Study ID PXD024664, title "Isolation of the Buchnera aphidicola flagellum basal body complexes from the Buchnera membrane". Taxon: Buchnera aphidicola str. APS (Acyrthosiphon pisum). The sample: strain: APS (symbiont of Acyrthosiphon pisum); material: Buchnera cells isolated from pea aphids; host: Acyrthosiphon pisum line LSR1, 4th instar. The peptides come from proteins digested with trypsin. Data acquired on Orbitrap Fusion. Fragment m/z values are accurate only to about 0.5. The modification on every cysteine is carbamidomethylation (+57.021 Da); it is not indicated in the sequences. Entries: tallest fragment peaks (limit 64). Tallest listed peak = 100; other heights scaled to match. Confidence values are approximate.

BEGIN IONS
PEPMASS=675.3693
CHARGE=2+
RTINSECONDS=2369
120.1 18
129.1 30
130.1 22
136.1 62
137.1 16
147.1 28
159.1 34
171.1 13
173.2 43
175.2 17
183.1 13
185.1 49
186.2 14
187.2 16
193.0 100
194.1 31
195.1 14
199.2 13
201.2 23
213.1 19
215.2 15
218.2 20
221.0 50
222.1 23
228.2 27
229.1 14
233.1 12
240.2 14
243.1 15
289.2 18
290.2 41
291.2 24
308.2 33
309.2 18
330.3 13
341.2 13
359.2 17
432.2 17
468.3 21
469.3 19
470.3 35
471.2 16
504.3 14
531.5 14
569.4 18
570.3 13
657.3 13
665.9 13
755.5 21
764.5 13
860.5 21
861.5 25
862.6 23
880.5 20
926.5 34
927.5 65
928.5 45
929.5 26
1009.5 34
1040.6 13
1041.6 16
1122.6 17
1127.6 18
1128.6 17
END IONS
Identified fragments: y1 147.1, y8 880.5, y9 1009.5, y10 1122.6, b2 129.1, b4 341.2, b5 470.3, b3 or y2-H2O 228.2, Imm-F 120.1
Putative IDs:
1) AGVLESSFIAEVK (highly likely, 90%)
Theoretical neutral mass: 1348.7238 Da
Precursor mass error: +0.2 ppm
Cleavages seen: 5 of 12
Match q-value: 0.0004
Source protein: Ketol-acid reductoisomerase (NADP(+)) (ilvC, P57655)